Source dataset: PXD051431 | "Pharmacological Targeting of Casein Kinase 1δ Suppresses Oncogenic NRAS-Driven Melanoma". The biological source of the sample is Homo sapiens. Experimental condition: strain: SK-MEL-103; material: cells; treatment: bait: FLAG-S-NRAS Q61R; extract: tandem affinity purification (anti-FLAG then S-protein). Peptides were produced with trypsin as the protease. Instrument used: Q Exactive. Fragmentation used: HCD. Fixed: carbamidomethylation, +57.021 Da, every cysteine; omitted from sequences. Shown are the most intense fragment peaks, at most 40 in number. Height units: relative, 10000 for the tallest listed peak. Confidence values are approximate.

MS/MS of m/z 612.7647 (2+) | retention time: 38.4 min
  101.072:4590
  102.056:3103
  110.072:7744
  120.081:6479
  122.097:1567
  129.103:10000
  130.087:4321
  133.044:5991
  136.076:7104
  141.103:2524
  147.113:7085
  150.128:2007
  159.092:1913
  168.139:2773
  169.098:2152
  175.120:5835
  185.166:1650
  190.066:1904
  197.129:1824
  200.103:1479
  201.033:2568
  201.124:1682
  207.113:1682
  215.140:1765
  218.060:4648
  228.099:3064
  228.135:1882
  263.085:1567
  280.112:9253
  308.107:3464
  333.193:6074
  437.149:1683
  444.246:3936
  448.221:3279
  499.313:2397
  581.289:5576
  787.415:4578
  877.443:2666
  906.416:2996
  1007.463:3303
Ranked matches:
1. GCTGCQIDWK (99%)
Modifications: only the fixed ones
Calculated mass: 1223.5063 Da
Mass error: +7.0 ppm
Share of listed intensity explained: 37%
Cleavages seen: 5 of 9
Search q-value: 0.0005
Protein match: Nucleosome assembly protein 1-like 1 (NAP1L1, P55209)
Species: Homo sapiens
Measured neutral mass: 1223.515 Da
Fragment assignments: imm. Q at 101.072, y1-H2O at 129.103, y1-NH3 at 130.087, imm. C(cam) at 133.044, y1 at 147.113, imm. W at 159.092, a2 at 190.066, b2 at 218.060, y2 at 333.193, y3 at 448.221, y7 at 906.416, y8 at 1007.463